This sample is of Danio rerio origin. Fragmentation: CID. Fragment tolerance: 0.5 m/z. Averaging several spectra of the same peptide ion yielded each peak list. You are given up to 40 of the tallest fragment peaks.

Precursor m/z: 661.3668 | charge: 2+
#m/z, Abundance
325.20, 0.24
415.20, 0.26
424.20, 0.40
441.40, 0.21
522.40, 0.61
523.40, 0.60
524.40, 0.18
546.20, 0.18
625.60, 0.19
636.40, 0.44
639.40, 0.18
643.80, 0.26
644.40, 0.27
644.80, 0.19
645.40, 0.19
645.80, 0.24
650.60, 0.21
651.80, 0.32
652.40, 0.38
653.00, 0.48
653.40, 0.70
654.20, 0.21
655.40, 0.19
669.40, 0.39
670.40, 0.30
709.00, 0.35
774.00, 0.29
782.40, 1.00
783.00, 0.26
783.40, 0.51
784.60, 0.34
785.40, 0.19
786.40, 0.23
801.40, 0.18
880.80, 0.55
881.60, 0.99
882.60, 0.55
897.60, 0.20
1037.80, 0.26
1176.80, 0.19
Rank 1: GNLGVVIFNFNK
Match confidence: 90%
Elemental formula: C62H96N16O16; Intensity explained: 43%; Stretches of unproven order: G1-L3, G4-V5, N9-K12
Fragment assignments:
325.20 b(4)-NH3
424.20 b(5)-NH3
441.40 b(5)
522.40 y(4)
652.40 prec-H2O^2
653.40 b(7)
669.40 y(5)
782.40 y(6)
881.60 y(7)
882.60 y(7) 13C
897.60 b(9)-NH3
1037.80 y(9)